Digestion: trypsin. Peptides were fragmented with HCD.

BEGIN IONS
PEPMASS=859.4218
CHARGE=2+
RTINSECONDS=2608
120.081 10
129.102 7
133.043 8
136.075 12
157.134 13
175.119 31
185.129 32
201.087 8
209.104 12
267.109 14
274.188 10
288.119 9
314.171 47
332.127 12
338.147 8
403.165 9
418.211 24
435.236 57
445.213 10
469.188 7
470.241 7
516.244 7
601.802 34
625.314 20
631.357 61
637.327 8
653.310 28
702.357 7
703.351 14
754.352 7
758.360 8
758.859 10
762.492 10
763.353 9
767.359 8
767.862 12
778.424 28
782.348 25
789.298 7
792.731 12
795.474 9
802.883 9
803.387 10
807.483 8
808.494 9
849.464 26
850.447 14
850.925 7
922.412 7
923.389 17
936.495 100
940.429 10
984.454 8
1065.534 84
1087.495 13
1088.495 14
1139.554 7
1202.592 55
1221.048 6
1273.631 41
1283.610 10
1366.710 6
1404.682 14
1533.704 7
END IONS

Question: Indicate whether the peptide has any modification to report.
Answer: No.

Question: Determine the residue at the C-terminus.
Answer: Arginine [R].

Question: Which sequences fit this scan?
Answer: LAEMAHESAFPVPYR 0.99

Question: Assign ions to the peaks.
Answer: imm. F at 120.081, imm. Y at 136.075, a2 at 157.134, y1 at 175.119, b2 at 185.129, internal-AE at 201.087, internal-AH at 209.104, internal-HE at 267.109, internal-ESA at 288.119, b3 at 314.171, internal-AEM at 332.127, internal-AHE at 338.147, internal-AEMA at 403.165, y3-NH3 at 418.211, y3 at 435.236, b4 at 445.213, internal-EMAH at 469.188, b5 at 516.244, y10++ at 601.802, a6 at 625.314, y5 at 631.357, y11++ at 637.327, b6 at 653.310, a7 at 754.352, y13-H2O++ at 758.360, y13-NH3++ at 758.859, b14-H2O++ at 763.353, y13++ at 767.359, y13++ M+1 at 767.862, y6 at 778.424, b7 at 782.348, y14++ at 802.883, y14++ M+1 at 803.387, y7 at 849.464, b9-H2O at 922.412, y8 at 936.495, b9 at 940.429, y9 at 1065.534, b10 at 1087.495, b10 M+1 at 1088.495, y10 at 1202.592, y11 at 1273.631, b12 at 1283.610, y12 at 1404.682, y13 at 1533.704